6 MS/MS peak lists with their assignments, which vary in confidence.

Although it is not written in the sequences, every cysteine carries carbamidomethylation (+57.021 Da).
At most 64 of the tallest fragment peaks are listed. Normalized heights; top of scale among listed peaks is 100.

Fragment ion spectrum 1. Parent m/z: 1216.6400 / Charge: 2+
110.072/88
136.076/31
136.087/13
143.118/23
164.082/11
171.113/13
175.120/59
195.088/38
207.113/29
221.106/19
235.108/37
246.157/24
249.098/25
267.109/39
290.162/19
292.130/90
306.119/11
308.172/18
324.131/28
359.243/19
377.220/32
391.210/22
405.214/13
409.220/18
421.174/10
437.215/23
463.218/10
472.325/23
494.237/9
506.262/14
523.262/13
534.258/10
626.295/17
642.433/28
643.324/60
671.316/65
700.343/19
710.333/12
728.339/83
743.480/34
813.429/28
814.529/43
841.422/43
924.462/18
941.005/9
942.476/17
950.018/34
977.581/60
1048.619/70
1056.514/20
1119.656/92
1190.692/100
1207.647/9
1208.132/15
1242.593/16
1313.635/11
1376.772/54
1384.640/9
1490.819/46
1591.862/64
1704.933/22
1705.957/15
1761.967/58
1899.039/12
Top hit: AYGIEHGLTNWAAAYATGLLLAR 99%
Peak labels: 1190.692 is y12, 1119.656 is y11, 292.130 is b3, 110.072 is immonium H, 728.339 is b7, 1048.619 is y10, 671.316 is b6, 1591.862 is y15, 977.581 is y9, 643.324 is a6, 175.120 is y1, 1761.967 is y17, 1376.772 is y13, 1490.819 is y14, 841.422 is b8, 267.109 is internal-EH, 195.088 is internal-HG, 235.108 is b2, 743.480 is y7, 950.018 is y18++, 377.220 is a4, 136.076 is immonium Y, 207.113 is a2, 324.131 is internal-EHG, 813.429 is a8, 642.433 is y6, 249.098 is internal-EH-H2O, 246.157 is y2, 143.118 is internal-GI-CO, 472.325 is y4, 437.215 is internal-GIEH, 1056.514 is b10, 700.343 is a7, 359.243 is y3, 409.220 is internal-HGLT, 924.462 is b9-H2O, 308.172 is internal-HGL, 942.476 is b9, 1242.593 is b11, 1208.132 is parent-NH3++, 506.262 is a5, 171.113 is internal-GI, 405.214 is b4, 710.333 is b7-H2O, 1899.039 is y18, 306.119 is internal-EHG-H2O, 1313.635 is b12, 463.218 is internal-YGIE, 534.258 is b5, 1207.647 is parent-H2O++, 941.005 is y18-H2O++

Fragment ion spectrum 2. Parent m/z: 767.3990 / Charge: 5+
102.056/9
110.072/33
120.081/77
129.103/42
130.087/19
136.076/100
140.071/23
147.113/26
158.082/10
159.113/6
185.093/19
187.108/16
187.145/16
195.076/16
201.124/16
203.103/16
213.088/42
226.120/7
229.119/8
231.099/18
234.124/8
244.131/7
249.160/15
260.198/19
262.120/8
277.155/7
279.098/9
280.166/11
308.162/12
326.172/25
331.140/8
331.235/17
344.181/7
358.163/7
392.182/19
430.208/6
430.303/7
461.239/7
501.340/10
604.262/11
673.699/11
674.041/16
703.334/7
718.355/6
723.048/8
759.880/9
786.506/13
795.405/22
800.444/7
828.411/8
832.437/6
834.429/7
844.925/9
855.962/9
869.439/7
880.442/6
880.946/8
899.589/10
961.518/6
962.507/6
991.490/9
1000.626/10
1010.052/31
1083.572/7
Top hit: ETLYDLEDKINFSVFPGHQGGPHNHTITALAVALK 90%
Peak labels: 136.076 is immonium Y, 120.081 is immonium F, 213.088 is b2-H2O, 129.103 is y1-H2O, 110.072 is immonium H, 1010.052 is y20++, 147.113 is y1, 326.172 is b3-H2O, 260.198 is y2, 130.087 is y1-NH3, 392.182 is internal-LYD, 231.099 is b2, 331.235 is y3, 187.108 is internal-SV, 203.103 is a2, 201.124 is internal-DL-CO, 249.160 is internal-LY-CO, 786.506 is y8, 604.262 is b5-H2O, 673.699 is y20+++, 501.340 is y5, 899.589 is y9, 1000.626 is y10, 279.098 is internal-YD, 855.962 is y17-NH3++, 102.056 is a1, 229.119 is internal-DL, 234.124 is internal-NF-CO, 262.120 is internal-NF, 277.155 is internal-LY, 800.444 is y16++, 244.131 is internal-DK, 430.303 is y4, 358.163 is internal-DLE, 344.181 is b3, 1083.572 is y21++, 159.113 is internal-SV-CO, 961.518 is y19++

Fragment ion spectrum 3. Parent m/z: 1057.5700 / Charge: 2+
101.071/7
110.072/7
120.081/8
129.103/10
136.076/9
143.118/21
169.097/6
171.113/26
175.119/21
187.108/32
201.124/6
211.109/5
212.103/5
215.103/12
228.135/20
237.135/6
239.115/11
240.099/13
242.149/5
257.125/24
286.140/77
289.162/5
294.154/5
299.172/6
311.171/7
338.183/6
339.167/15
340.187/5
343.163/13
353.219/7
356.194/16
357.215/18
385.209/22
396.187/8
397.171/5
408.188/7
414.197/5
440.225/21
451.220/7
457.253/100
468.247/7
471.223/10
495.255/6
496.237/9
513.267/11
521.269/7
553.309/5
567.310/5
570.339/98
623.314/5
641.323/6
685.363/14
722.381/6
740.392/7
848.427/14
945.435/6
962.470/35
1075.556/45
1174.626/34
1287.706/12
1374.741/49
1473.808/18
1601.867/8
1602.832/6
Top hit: GIDVQQVSLVINYDLPANR 99%
Peak labels: 457.253 is y4, 570.339 is y5, 286.140 is b3, 1374.741 is y12, 1075.556 is y9, 962.470 is y8, 1174.626 is y10, 187.108 is internal-VS, 171.113 is b2, 257.125 is internal-QQ, 385.209 is b4, 175.119 is y1, 143.118 is a2, 440.225 is y4-NH3, 228.135 is internal-VQ, 1473.808 is y13, 357.215 is a4, 356.194 is internal-VQQ, 685.363 is y6, 848.427 is y7, 343.163 is internal-DVQ, 215.103 is internal-DV, 1287.706 is y11, 513.267 is b5, 471.223 is internal-DVQQ, 136.076 is immonium Y, 496.237 is b5-NH3, 1601.867 is y14, 101.071 is immonium Q, 740.392 is b7, 641.323 is b6, 495.255 is b5-H2O, 169.097 is internal-PA, 722.381 is b7-H2O, 945.435 is y8-NH3, 201.124 is internal-SL, 623.314 is b6-H2O, 553.309 is y5-NH3, 289.162 is y2

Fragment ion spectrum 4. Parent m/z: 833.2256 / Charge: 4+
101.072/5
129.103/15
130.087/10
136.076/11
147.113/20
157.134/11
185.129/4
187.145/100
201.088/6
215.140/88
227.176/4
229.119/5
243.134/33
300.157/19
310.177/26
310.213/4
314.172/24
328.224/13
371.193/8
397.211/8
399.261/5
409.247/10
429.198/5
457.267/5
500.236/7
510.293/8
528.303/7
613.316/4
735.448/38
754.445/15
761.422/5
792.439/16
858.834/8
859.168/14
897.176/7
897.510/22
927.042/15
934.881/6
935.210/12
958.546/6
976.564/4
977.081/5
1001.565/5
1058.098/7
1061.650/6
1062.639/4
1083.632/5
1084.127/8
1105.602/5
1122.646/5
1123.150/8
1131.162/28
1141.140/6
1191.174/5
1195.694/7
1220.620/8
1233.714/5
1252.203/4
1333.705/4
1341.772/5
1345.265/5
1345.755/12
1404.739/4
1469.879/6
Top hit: TLLEAIDAIEPPKRPTDKPLRLPLQDVYK 99%
Peak labels: 187.145 is a2, 215.140 is b2, 735.448 is y12++, 243.134 is internal-LE, 1131.162 is y19++, 310.177 is y2, 314.172 is internal-LEA, 897.510 is y23+++ 13C, 147.113 is y1, 300.157 is internal-AID, 754.445 is y19+++, 129.103 is y1-H2O, 859.168 is y22+++ 13C, 328.224 is b3, 1345.755 is y23++ 13C, 157.134 is internal-AI-CO, 136.076 is immonium Y, 409.247 is y3, 130.087 is y1-NH3, 371.193 is internal-AIDA, 1123.150 is y19-NH3++ 13C, 858.834 is y22+++, 510.293 is b5-H2O, 897.176 is y23+++, 1195.694 is y20++, 528.303 is b5, 201.088 is internal-EA, 1469.879 is y12, 958.546 is y25+++, 429.198 is internal-EAID, 1122.646 is y19-NH3++, 1345.265 is y23++, 229.119 is internal-ID, 1001.565 is y26+++, 101.072 is immonium Q, 457.267 is b4, 185.129 is internal-AI, 227.176 is internal-LL, 310.213 is b3-H2O

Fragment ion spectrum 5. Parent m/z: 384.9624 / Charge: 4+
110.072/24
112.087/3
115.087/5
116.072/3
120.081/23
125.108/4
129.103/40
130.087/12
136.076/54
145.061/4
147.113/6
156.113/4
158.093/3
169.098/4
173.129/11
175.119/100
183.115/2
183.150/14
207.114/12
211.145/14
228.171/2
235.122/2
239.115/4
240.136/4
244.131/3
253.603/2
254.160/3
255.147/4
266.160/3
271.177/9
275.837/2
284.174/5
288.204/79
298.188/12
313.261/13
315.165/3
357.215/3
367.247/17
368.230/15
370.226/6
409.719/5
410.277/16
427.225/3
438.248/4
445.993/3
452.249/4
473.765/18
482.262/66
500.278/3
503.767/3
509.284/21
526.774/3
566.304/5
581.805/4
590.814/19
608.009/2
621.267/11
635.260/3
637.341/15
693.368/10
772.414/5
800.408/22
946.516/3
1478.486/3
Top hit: LSGVYAPRPSAGPHK 99%
Peak labels: 136.076 is immonium Y, 129.103 is y1-H2O, 110.072 is immonium H, 509.284 is y5, 590.814 is y11++, 473.765 is y9++, 130.087 is y1-NH3, 173.129 is a2, 693.368 is y7, 147.113 is y1, 284.174 is y2, 566.304 is internal-PRPSAG, 438.248 is y4, 255.147 is y5++, 581.805 is y11-H2O++, 240.136 is b3-H2O, 266.160 is y2-H2O, 112.087 is immonium R-NH3, 946.516 is y9, 357.215 is b4, 244.131 is internal-SGV, 500.278 is y10-H2O++, 183.115 is b2-H2O

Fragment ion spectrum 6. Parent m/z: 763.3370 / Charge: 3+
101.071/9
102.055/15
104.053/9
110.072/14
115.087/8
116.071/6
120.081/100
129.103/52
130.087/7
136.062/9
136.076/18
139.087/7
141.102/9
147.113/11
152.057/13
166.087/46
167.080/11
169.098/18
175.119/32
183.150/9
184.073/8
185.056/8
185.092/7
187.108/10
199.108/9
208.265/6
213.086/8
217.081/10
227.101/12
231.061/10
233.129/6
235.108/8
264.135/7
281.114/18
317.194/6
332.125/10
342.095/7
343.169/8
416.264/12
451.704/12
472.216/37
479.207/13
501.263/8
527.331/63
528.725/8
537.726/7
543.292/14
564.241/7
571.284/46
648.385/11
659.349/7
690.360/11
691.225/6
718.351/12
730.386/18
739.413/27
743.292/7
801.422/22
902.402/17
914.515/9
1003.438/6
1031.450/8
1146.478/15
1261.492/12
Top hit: ADRDESS(ph)PYAAMLAAQDVAAR 70%; or ADRDES(ph)SPYAAMLAAQDVAAR 20%
Peak labels (first sequence): 175.119 is y1, 801.422 is y8, 136.076 is immonium Y, 730.386 is y7, 102.055 is immonium E, 416.264 is y4, 914.515 is y9, 104.053 is immonium M, 101.071 is immonium Q, 343.169 is b3, 743.292 is b7-H3PO4, 659.349 is y6, 537.726 is b10-H3PO4++, 317.194 is y3

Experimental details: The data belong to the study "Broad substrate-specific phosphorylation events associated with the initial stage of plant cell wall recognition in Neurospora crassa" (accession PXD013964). Species of origin: Neurospora crassa. Protein cleavage by trypsin. Analysis was carried out on Q Exactive.